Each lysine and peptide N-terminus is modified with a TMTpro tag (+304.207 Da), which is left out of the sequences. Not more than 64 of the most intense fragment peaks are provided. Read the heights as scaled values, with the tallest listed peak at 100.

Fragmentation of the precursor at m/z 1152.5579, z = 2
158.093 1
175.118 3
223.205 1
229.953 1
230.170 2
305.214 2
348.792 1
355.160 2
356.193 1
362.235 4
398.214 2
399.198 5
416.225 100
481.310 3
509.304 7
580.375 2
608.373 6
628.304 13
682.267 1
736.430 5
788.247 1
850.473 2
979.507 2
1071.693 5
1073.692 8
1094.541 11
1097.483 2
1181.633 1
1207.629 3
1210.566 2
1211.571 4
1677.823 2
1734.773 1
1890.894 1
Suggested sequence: GFVQNEDIPEQDPDPGSR
Match confidence: 99%
Modified residues: only the fixed ones; Molecular formula: C92[13C]7H151N25[15N]2O36; Calculated monoisotopic mass: 2303.0991 Da; Error: +0.9 ppm; Share of listed intensity explained: 85%; Bond coverage: 11 of 17; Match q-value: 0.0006; Protein match: Amino acid transporter heavy chain SLC3A1 (Slc3a1, Q91WV7); Organism: Mus musculus; Specificity: one end was not made by the enzyme; Order taken from the database: P9-D12, P13-D14, P15-S17
Peak identities:
y1-NH3	158.093
y1	175.118
whole tag	305.214
int(PEQ)	355.160
b1	362.235
y4-H2O	398.214
y4-NH3	399.198
y4	416.225
a2	481.310
b2	509.304
a3	580.375
b3	608.373
y6	628.304
int(PEQDPD)	682.267
b4	736.430
b5	850.473
b6	979.507
b7	1094.541
y10	1097.483
b8	1207.629
y11	1210.566

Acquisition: The sample material stems from Mus musculus. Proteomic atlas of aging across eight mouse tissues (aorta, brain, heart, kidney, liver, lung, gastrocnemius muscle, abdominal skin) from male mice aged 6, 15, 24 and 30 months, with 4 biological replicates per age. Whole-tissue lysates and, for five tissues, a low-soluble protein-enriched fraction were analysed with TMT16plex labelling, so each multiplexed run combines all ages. Experimental condition: strain: C57BL/6J; genotype: wild type; mixed in run: ages 6, 15, 24 and 30 months. The proteins had been digested by trypsin. The peptides were measured on Orbitrap Fusion Lumos.